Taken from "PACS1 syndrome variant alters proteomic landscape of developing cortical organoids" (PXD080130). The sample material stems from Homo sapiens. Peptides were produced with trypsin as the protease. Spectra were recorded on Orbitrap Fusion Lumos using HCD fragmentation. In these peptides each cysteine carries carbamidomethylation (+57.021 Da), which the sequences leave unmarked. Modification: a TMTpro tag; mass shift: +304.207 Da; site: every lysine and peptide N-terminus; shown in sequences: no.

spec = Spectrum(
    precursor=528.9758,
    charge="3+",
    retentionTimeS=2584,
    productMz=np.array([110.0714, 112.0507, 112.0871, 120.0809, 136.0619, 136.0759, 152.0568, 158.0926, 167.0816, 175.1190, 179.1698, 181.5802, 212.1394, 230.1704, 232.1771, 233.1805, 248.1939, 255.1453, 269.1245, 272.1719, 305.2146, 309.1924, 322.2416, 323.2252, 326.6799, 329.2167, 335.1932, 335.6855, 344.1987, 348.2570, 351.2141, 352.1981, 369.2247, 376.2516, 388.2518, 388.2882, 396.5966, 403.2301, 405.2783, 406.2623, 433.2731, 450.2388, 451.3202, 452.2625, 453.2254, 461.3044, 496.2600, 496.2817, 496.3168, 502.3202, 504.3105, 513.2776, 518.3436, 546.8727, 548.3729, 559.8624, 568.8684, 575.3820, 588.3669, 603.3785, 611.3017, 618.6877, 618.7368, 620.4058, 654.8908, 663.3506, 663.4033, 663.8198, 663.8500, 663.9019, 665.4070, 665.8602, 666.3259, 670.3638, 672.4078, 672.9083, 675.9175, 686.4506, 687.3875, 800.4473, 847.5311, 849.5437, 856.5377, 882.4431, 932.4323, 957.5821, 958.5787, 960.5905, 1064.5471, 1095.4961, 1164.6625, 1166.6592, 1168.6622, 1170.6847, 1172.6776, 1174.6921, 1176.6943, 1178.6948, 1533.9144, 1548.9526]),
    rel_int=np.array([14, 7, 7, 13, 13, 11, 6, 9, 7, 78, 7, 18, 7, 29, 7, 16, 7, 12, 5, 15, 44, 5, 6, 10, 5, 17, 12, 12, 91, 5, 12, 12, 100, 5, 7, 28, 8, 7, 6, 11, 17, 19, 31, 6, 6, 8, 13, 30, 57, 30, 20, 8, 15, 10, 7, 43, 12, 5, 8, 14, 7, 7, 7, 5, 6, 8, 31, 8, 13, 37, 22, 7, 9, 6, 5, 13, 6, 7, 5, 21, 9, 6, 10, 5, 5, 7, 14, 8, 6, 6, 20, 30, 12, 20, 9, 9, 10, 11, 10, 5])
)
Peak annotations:
- 369.22: y3
- 175.12: y1
- 496.32: precursor-98^3
- 305.21: tag ion
- 559.86: b5-98^2
- 504.31: b2
- 433.27: b1
- 272.17: y2
- 518.34: b4^2
- 603.38: b3
- 255.15: y2-17
- 352.20: y3-17
- 351.21: y3-18
- 158.09: y1-17
- 112.09: immonium R-17
- 452.26: y4-98
- 405.28: a1
- 575.38: a3
Match: QAVKT[Phospho]PPR
Conf.: firm, 99%
Modifications: phosphorylation on T5
Precursor mass error: +0.6 ppm
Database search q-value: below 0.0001
Protein match: Bromodomain-containing protein 8 (BRD8, Q9H0E9)
Taxon: Homo sapiens